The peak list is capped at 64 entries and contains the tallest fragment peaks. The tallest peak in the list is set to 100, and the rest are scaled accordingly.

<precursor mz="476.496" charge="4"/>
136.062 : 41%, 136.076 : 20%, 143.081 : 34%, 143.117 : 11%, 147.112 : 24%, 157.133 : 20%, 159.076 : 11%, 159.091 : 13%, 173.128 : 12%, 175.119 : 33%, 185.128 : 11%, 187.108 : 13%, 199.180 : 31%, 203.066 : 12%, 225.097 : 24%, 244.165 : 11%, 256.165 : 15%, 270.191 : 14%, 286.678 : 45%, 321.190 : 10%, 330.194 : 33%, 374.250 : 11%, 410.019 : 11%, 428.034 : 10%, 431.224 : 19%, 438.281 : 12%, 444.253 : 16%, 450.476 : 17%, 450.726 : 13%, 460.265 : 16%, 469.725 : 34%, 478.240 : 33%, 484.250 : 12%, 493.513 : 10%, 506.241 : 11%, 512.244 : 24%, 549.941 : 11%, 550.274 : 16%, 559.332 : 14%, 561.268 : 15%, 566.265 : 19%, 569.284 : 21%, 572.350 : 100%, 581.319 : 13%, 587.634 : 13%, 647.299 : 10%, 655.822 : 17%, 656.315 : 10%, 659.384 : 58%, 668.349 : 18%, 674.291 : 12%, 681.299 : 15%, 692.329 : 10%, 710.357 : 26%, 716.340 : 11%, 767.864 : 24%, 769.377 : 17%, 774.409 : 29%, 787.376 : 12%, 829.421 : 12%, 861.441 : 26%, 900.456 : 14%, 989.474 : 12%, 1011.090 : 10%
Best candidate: AALLSHSSFGASDSPTARK
Confidence: confident
Modifications: none
Molecular formula: C81H131N25O28
Calculated monoisotopic mass: 1901.9595 Da
Share of listed intensity explained: 48%
Bonds covered: 10 of 18
From protein: NADP-dependent malic enzyme (CCNA_02704, A0A0H3CCV7)
Protein positions: 627-645
Taxon: Caulobacter vibrioides
Fragment assignments: 572.35 y5; 659.38 y6; 286.68 y5++; 143.08 b2; 330.19 y6++; 774.41 y7; 861.44 y8; 767.86 y15++; 512.24 y15+++; 225.10 internal SH; 147.11 y1; 157.13 internal AL-CO; 431.22 y8++; 655.82 y13++; 550.27 y16+++ 13C; 256.17 b3; 587.63 y17+++; 203.07 internal SD; 185.13 internal AL; 374.25 y3; 549.94 y16+++; 159.08 internal AS; 321.19 y6-H2O++; 647.30 y13-NH3++

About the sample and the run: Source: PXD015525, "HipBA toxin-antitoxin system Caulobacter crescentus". Sample origin: Caulobacter vibrioides NA1000. The study examines three hipBA toxin-antitoxin modules in Caulobacter crescentus and their role in antibiotic persistence and phosphorylation of aminoacyl-tRNA synthetases. These runs are an initial phosphoproteome of unstressed wild-type NA1000 in exponential growth, analysed as strong cation exchange fractions enriched for phosphopeptides. The sample: strain: NA1000; material: cells; genotype: wild type; time: exponential phase; medium: PYE; extract: SCX fraction, IMAC phosphopeptide enrichment. The digesting enzyme was trypsin. Instrument = Q Exactive; fragmentation = HCD.